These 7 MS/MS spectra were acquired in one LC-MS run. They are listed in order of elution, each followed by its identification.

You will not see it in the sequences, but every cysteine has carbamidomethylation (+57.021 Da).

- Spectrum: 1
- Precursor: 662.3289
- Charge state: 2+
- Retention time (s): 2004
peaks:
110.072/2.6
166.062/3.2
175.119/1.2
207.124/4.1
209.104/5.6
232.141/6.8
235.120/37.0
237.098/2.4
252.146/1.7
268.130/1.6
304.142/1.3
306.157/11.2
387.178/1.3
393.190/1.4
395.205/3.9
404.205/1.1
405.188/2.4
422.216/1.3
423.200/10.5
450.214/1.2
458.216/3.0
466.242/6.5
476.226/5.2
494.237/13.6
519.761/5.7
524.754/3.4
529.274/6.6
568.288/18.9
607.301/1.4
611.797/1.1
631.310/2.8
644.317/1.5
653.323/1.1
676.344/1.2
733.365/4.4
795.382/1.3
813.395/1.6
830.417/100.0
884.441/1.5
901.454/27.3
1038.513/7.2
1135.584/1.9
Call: TSPHAPGFPAEGR
Est. probability: 99%
Annotation: immonium H = 110.072; y1 = 175.119; int. PH-CO = 207.124; int. HA = 209.104; y2 = 232.141; int. PH = 235.120; b3-H2O = 268.130; int. PHA = 306.157; int. SPHA = 393.190; a4 = 395.205; b4-H2O = 405.188; b4 = 423.200; a5 = 466.242; b5-H2O = 476.226; b5 = 494.237; y10++ = 519.761; y5 = 529.274; y11++ = 568.288; int. PHAPGF = 607.301; prec-H2O++ = 653.323; y6 = 676.344; y7 = 733.365; b8 = 795.382; y8-NH3 = 813.395; y8 = 830.417; y9 = 901.454; y10 = 1038.513

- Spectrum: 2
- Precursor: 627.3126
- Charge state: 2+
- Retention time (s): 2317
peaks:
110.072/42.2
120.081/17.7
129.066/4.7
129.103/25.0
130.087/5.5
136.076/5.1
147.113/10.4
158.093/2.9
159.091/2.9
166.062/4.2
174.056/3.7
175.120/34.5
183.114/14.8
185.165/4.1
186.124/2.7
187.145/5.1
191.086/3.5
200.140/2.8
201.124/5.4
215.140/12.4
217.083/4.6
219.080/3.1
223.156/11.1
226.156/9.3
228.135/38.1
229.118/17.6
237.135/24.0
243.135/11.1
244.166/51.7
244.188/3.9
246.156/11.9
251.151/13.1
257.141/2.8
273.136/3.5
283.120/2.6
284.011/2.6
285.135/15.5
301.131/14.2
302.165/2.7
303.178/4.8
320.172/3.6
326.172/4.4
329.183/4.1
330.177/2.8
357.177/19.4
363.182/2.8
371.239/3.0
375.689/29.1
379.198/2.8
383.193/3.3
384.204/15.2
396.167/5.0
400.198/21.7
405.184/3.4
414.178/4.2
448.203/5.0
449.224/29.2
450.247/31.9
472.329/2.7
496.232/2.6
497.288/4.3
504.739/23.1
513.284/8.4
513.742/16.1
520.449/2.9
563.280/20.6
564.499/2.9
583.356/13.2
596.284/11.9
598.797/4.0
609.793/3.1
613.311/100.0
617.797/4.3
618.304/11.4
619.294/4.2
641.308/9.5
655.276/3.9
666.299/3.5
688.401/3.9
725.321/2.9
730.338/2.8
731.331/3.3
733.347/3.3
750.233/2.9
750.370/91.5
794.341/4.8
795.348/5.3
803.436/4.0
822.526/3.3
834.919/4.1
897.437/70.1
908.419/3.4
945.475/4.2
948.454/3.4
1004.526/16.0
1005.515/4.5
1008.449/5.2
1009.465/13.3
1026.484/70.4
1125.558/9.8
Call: GAVEFHYFQR
Est. probability: 99%
Annotation: immonium H = 110.072; immonium F = 120.081; b2 = 129.066; immonium Y = 136.076; y1-NH3 = 158.093; y1 = 175.120; a3 = 200.140; int. VE-CO = 201.124; b3 = 228.135; int. VE = 229.118; int. FH-CO = 257.141; int. HY-CO = 273.136; int. FH = 285.135; int. HY = 301.131; y2 = 303.178; a4 = 329.183; b4 = 357.177; y5++ = 375.689; int. EFH-H2O = 396.167; int. EFH = 414.178; int. FHY = 448.203; y6++ = 449.224; y3 = 450.247; y7-H2O++ = 504.739; y7++ = 513.742; y8++ = 563.280; y4-NH3 = 596.284; y9++ = 598.797; y4 = 613.311; prec-H2O++ = 618.304; b6 = 641.308; y5-NH3 = 733.347; y5 = 750.370; y6 = 897.437; y7-NH3 = 1009.465; y7 = 1026.484; y8 = 1125.558

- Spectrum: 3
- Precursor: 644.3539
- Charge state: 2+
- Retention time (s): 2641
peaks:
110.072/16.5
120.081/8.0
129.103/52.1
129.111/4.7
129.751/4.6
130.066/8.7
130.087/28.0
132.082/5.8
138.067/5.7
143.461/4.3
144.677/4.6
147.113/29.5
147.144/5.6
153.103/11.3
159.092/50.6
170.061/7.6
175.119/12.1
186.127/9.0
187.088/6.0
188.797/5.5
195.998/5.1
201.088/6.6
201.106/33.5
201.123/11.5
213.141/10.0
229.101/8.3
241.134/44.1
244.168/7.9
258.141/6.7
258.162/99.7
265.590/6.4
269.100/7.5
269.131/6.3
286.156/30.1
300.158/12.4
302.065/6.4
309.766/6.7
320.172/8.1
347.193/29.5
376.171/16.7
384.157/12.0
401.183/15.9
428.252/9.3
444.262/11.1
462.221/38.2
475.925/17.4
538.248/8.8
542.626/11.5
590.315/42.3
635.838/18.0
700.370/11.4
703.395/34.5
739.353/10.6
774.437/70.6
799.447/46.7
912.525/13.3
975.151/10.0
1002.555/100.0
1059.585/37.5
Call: WVDIALKDAEK
Est. probability: 99%
Annotation: y1-H2O = 129.103; y1-NH3 = 130.087; y1 = 147.113; immonium W = 159.092; int. AE = 201.088; a2 = 258.162; b2 = 286.156; int. DIA = 300.158; y3 = 347.193; b3 = 401.183; int. ALKD = 428.252; y8++ = 444.262; y4 = 462.221; y5 = 590.315; prec-NH3++ = 635.838; y6 = 703.395; y7 = 774.437; y9 = 1002.555

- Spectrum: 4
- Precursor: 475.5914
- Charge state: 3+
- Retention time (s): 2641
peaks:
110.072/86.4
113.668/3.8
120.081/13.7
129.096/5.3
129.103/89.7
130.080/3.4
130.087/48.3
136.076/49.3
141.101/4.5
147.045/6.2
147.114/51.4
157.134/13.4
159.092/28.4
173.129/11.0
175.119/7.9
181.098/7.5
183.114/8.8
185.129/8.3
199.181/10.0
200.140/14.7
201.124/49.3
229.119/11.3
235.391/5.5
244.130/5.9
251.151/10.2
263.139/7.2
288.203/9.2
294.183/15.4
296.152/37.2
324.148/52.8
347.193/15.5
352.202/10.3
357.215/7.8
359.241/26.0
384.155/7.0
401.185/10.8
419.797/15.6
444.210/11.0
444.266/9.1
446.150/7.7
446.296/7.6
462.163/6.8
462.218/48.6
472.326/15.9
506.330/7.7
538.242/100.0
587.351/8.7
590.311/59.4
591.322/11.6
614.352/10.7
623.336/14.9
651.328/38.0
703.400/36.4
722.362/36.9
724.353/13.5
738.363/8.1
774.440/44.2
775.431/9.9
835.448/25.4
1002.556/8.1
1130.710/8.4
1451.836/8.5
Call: HWVDIALKDAEK
Est. probability: 99%
Annotation: immonium H = 110.072; y1-H2O = 129.103; y1-NH3 = 130.087; y1 = 147.114; int. IA-CO = 157.134; immonium W = 159.092; int. IA = 185.129; int. DI-CO = 201.124; int. DI = 229.119; int. KD = 244.130; a2 = 296.152; b2 = 324.148; y3 = 347.193; y6++ = 352.202; int. LKD = 357.215; int. WVD = 401.185; y4-H2O = 444.210; y8++ = 444.266; y4 = 462.218; b4 = 538.242; y5 = 590.311; a5 = 623.336; b5 = 651.328; y6 = 703.400; b6 = 722.362; y7 = 774.440; b7 = 835.448; y9 = 1002.556

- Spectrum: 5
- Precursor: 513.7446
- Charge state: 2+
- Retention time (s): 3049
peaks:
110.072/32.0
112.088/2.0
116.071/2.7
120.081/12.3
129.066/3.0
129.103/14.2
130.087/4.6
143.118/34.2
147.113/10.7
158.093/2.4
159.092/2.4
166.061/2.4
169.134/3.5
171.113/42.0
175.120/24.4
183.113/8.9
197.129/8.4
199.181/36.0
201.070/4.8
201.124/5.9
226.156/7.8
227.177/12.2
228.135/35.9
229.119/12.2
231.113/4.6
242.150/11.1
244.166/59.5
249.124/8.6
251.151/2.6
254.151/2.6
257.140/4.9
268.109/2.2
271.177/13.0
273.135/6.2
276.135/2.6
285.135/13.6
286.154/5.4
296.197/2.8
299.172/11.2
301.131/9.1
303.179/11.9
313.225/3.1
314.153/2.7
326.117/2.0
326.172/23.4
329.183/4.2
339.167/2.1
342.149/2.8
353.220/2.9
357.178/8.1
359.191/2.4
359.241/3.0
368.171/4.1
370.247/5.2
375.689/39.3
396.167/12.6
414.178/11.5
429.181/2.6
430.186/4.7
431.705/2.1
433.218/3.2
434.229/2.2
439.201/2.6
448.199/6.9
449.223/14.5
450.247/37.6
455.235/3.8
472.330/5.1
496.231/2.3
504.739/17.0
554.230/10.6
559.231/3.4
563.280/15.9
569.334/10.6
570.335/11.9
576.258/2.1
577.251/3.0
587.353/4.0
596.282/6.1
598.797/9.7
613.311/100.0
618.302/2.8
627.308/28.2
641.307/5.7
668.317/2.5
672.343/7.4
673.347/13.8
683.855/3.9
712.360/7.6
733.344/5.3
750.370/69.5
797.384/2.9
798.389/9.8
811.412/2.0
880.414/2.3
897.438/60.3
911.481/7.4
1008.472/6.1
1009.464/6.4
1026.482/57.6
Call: EFHYFQR
Est. probability: 99%
Annotation: immonium H = 110.072; immonium R-NH3 = 112.088; immonium F = 120.081; y1-NH3 = 158.093; y1 = 175.120; a2 = 249.124; y2-NH3 = 286.154; y2 = 303.179; y5++ = 375.689; b3-H2O = 396.167; b3 = 414.178; y3-NH3 = 433.218; int. YFQ = 439.201; int. FHY = 448.199; y6++ = 449.223; y3 = 450.247; prec-H2O++ = 504.739; b4-H2O = 559.231; int. HYFQ = 576.258; y4-NH3 = 596.282; y4 = 613.311; y5-NH3 = 733.344; y5 = 750.370; y6-NH3 = 880.414; y6 = 897.438; prec = 1026.482

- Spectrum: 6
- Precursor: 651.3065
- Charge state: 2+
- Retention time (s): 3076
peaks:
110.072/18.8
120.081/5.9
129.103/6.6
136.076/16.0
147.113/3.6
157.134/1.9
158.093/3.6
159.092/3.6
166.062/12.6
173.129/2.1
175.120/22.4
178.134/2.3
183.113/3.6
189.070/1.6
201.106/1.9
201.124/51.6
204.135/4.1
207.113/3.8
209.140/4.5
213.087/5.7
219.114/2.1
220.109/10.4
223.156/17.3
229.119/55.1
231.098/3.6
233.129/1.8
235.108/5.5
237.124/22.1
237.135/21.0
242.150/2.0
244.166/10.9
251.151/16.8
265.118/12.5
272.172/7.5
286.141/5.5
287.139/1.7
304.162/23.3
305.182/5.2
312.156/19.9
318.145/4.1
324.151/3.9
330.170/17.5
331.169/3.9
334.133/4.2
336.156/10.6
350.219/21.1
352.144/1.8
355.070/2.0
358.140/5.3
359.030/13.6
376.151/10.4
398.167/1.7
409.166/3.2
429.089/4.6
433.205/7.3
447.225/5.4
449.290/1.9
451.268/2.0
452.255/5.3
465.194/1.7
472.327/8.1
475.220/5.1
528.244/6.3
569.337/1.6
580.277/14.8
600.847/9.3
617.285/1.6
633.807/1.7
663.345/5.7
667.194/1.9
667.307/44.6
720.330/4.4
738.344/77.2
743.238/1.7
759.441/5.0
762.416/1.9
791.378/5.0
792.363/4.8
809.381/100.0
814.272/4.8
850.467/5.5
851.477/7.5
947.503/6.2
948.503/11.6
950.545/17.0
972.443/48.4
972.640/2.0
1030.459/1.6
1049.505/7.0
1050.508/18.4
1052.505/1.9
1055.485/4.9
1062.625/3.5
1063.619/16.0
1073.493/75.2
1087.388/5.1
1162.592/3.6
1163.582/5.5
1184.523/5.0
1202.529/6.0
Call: VETYAASFEER
Est. probability: 99%
Annotation: immonium F = 120.081; immonium Y = 136.076; y1-NH3 = 158.093; y1 = 175.120; a2 = 201.124; int. YA-CO = 207.113; int. ET-H2O = 213.087; b2 = 229.119; int. ET = 231.098; int. YA = 235.108; int. TY-CO = 237.124; int. TY = 265.118; y2-NH3 = 287.139; y2 = 304.162; b3-H2O = 312.156; int. TYA-H2O = 318.145; b3 = 330.170; int. TYA = 336.156; y3 = 433.205; b4-H2O = 475.220; y9-H2O++ = 528.244; y4 = 580.277; y5 = 667.307; y6-H2O = 720.330; y6 = 738.344; y7 = 809.381; y8 = 972.443; y9-H2O = 1055.485; y9 = 1073.493; y10-H2O = 1184.523; y10 = 1202.529

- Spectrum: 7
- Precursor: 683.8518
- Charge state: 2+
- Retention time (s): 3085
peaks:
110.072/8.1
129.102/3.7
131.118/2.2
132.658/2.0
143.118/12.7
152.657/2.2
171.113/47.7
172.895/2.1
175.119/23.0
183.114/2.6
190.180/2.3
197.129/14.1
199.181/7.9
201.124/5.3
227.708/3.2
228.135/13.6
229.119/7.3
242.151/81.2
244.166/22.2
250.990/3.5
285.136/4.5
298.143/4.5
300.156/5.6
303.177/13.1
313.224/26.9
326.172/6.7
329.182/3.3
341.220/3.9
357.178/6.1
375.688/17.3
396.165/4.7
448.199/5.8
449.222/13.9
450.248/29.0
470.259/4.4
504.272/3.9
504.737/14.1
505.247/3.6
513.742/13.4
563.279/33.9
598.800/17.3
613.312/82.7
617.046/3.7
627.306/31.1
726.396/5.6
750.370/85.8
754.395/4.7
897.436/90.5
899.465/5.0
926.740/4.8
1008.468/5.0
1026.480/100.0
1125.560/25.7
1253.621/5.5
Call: LGAVEFHYFQR
Est. probability: 99%
Annotation: immonium H = 110.072; a2 = 143.118; b2 = 171.113; y1 = 175.119; int. VE-CO = 201.124; int. GAV = 228.135; int. VE = 229.119; b3 = 242.151; int. FH = 285.136; int. AVE = 300.156; y2 = 303.177; a4 = 313.224; b4 = 341.220; int. GAVE = 357.178; y5++ = 375.688; int. FHY = 448.199; y6++ = 449.222; y3 = 450.248; b5 = 470.259; y7-H2O++ = 504.737; y7++ = 513.742; y8++ = 563.279; y9++ = 598.800; y4 = 613.312; y10++ = 627.306; a7 = 726.396; y5 = 750.370; b7 = 754.395; y6 = 897.436; y7-H2O = 1008.468; y7 = 1026.480; y8 = 1125.560; y10 = 1253.621

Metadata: Sampled organism(s): Homo sapiens. The method of fragmentation was HCD.